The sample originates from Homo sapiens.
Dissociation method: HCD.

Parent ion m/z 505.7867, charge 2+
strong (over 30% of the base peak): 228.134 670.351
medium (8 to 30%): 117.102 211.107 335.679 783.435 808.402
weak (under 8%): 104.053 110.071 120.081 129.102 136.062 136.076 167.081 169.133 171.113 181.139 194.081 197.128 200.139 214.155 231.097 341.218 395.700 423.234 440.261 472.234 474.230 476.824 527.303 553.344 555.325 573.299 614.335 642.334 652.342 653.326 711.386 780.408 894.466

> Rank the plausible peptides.
VQIPVSRPD (99%)

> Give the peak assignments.
mz,ion
169.133,int(PV-CO)
197.128,int(PV)
200.139,a2
211.107,b2-NH3
228.134,b2
231.097,y2
335.679,y6++
341.218,b3
440.261,int(PVSR)
474.230,y4
573.299,y5
652.342,y6-H2O
653.326,y6-NH3
670.351,y6
783.435,y7
894.466,y8-NH3

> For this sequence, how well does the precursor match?
The expected m/z is 505.7851, making the error +3.2 ppm.